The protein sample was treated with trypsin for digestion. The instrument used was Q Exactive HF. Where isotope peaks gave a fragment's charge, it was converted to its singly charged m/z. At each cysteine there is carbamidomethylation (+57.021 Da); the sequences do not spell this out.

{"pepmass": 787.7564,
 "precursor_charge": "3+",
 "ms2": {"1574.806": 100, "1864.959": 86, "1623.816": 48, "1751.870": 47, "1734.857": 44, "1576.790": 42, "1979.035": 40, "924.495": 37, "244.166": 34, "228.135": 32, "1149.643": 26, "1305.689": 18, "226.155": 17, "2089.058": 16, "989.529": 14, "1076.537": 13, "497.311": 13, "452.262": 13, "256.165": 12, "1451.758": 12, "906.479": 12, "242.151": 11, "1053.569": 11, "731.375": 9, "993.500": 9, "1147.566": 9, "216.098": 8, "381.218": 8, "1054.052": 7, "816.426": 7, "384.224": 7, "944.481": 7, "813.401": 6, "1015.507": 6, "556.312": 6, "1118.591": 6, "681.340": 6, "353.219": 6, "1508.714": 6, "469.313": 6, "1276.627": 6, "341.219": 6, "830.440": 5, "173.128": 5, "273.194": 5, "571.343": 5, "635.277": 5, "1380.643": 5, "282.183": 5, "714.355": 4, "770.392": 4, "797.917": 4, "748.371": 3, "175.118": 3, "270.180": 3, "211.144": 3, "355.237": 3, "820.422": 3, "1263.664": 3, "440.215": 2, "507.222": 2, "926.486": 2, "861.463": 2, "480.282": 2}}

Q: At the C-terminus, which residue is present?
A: It is lysine (K).

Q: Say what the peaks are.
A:
  211.144 int(PI)
  216.098 int(TN)
  226.155 y2-H2O
  228.135 int(VQ)
  242.151 int(QL)
  244.166 y2
  256.165 b3
  341.219 int(VQL)
  355.237 int(QLI)
  384.224 b4
  452.262 y4
  469.313 a5
  480.282 b5-NH3
  497.311 b5
  681.340 int(PIFDAH)
  714.355 y6
  906.479 y8-H2O
  924.495 y8
  989.529 y18^2+
  1149.643 y10
  1451.758 y13
  1623.816 y15
  1734.857 y16-NH3
  1751.870 y16
  1864.959 y17
  2089.058 y19-NH3

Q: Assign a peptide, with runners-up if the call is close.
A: GVVQLIQGDSTNPKPIFDAHPK (almost certain)